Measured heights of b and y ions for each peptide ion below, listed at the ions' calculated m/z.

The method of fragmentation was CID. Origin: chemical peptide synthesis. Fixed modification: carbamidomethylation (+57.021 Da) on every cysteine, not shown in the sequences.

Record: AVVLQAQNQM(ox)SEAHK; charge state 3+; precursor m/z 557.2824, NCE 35
m/z 750.367: 999 y13++
m/z 700.833: 250 y12++
m/z 644.291: 160 y11++
m/z 580.262: 90 y10++
m/z 270.181: 60 b3
m/z 544.743: 50 y9++
m/z 171.113: 30 b2
m/z 383.265: 30 b4
m/z 480.714: 20 y8++
m/z 511.324: 20 b5
m/z 355.209: 10 y3
m/z 582.361: 10 b6

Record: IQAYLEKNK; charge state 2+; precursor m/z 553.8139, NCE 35
m/z 865.478: 999 y7
m/z 242.150: 290 b2
m/z 794.441: 260 y6
m/z 631.377: 150 y5
m/z 313.187: 140 b3
m/z 389.251: 120 y3
m/z 497.272: 110 y8++
m/z 518.293: 90 y4
m/z 718.377: 70 b6
m/z 261.156: 60 y2
m/z 476.250: 50 b4
m/z 960.515: 50 b8
m/z 433.243: 40 y7++
m/z 846.472: 30 b7
m/z 589.334: 20 b5
m/z 993.536: 20 y8
m/z 480.761: 10 b8++

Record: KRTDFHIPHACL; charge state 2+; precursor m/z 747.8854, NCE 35
m/z 898.489: 999 b7
m/z 597.281: 749 y5
m/z 501.278: 170 b4
m/z 602.323: 160 b10++
m/z 682.338: 160 b11++
m/z 994.493: 110 y8
m/z 785.405: 90 b6
m/z 683.838: 70 y11++
m/z 500.229: 60 y4
m/z 710.365: 60 y6
m/z 995.542: 60 b8
m/z 566.804: 50 b9++
m/z 648.346: 30 b5
m/z 1132.601: 30 b9
m/z 363.170: 20 y3
m/z 847.424: 20 y7
m/z 1203.638: 20 b10
m/z 1210.567: 10 y10

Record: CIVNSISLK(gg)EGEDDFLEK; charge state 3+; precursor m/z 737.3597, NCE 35
m/z 968.979: 999 y16++
m/z 919.444: 300 y15++
m/z 952.426: 220 y8
m/z 662.307: 190 y10++
m/z 718.849: 170 y11++
m/z 762.365: 150 y12++
m/z 658.337: 130 b11++
m/z 818.907: 120 y13++
m/z 1081.468: 120 y9
m/z 651.335: 100 y5
m/z 862.423: 100 y14++
m/z 722.859: 90 b12++
m/z 274.122: 80 b2
m/z 487.233: 80 b4
m/z 687.349: 70 b6
m/z 911.420: 70 b15++
m/z 373.190: 60 b3
m/z 536.308: 60 y4
m/z 766.362: 60 y6
m/z 1032.483: 60 b17++
m/z 574.265: 50 b5
m/z 629.827: 50 b10++
m/z 895.404: 50 y7
m/z 837.886: 40 b14++
m/z 887.466: 40 b8
m/z 276.155: 30 y2
m/z 541.238: 30 y9++
m/z 967.962: 30 b16++
m/z 389.239: 20 y3
m/z 448.206: 20 y7++
m/z 565.305: 20 b9++
m/z 774.381: 20 b7
m/z 780.372: 20 b13++
m/z 1129.603: 20 b9
m/z 1323.606: 20 y10
m/z 326.171: 10 y5++
m/z 383.685: 10 y6++
m/z 1025.521: 10 y17++
m/z 1523.722: 10 y12

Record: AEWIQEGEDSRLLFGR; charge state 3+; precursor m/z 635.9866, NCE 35
m/z 853.436: 999 y14++
m/z 703.855: 400 y12++
m/z 760.397: 230 y13++
m/z 387.166: 140 b3
m/z 575.304: 140 y10++
m/z 424.759: 100 y7++
m/z 500.250: 90 b4
m/z 482.272: 50 y8++
m/z 201.087: 40 b2
m/z 757.352: 40 b6
m/z 379.209: 30 y3
m/z 492.293: 30 y4
m/z 546.793: 30 y9++
m/z 605.377: 30 y5
m/z 628.309: 30 b5
m/z 651.291: 30 b11++
m/z 707.833: 30 b12++
m/z 764.376: 30 b13++
m/z 381.243: 10 y6++
m/z 1058.443: 10 b9

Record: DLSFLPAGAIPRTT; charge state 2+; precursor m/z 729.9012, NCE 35
m/z 883.500: 999 y9
m/z 670.372: 569 b13++
m/z 474.267: 470 y4
m/z 985.535: 350 b10
m/z 576.303: 310 b5
m/z 587.351: 140 y5
m/z 872.451: 100 b9
m/z 996.584: 90 y10
m/z 463.219: 60 b4
m/z 715.410: 60 y7
m/z 442.253: 50 y9++
m/z 615.846: 50 y12++
m/z 498.795: 40 y10++
m/z 658.388: 40 y6
m/z 673.356: 40 b6
m/z 572.330: 30 y11++
m/z 672.388: 30 y13++
m/z 744.393: 20 b7
m/z 786.447: 20 y8
m/z 801.414: 20 b8
m/z 1143.652: 20 y11
m/z 316.150: 10 b3